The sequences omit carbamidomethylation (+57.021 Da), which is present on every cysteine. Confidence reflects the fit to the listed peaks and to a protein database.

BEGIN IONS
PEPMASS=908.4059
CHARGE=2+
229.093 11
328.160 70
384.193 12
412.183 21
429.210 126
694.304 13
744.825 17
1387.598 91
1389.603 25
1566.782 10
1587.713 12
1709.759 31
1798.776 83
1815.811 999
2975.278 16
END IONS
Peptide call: NNVTPDMMEEMYK(hib)K, very low
Identified fragments: b2 = 229.093 | b3 = 328.160 | b4-17 = 412.183 | b4 = 429.210 | y10(2+) = 694.304 | y11(2+) = 744.825 | y10 = 1387.598 | y12 = 1587.713

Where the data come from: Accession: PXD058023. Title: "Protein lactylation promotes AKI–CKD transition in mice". The sample under study is from Mus musculus. Proteins were subjected to digestion with trypsin. The mass spectrometer used for acquisition was timsTOF Pro. Fragment peaks have been charge-reduced to 1+ wherever their charge could be determined.